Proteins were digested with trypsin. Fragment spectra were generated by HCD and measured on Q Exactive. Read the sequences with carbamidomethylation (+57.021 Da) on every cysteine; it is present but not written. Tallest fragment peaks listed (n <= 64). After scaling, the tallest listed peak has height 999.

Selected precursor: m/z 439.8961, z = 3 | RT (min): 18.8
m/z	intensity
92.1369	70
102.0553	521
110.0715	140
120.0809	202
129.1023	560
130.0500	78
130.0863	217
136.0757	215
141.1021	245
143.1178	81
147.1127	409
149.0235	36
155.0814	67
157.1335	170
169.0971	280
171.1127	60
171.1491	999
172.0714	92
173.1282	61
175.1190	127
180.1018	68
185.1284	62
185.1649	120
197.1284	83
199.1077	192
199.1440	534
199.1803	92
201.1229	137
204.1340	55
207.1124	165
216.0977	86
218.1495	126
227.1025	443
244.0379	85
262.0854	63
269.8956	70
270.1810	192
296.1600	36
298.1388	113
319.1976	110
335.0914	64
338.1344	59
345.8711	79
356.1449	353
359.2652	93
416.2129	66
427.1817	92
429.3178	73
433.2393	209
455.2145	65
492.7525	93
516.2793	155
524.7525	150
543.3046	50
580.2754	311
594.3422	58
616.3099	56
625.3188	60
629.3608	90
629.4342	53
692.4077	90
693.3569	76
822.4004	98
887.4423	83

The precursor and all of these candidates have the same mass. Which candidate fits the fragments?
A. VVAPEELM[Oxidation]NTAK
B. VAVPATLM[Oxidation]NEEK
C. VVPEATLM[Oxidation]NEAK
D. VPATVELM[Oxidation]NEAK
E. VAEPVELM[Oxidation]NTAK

A = VVAPEELM[Oxidation]NTAK.

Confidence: almost certain
Explained peaks: 171.1491 is a2+ | 129.1023 is y1-H2O+ | 199.1440 is b2+ | 102.0553 is immonium E | 147.1127 is y1+ | 356.1449 is PEE internal | 580.2754 is y5+ | 130.0863 is y1-NH3+ | 433.2393 is y4+ | 270.1810 is b3+ | 516.2793 is y5-CH4SO+ | 524.7525 is y9++ | 201.1229 is y2-NH3+ | 218.1495 is y2+ | 298.1388 is APE internal | 319.1976 is y3+ | 822.4004 is y7+ | 492.7525 is y9-CH4SO++ | 427.1817 is APEE internal | 629.3608 is y6-CH4SO+ | 887.4423 is y8-CH4SO+ | 693.3569 is y6+ | 416.2129 is y4-NH3+ | 625.3188 is b6+ | 338.1344 is PEE-H2O internal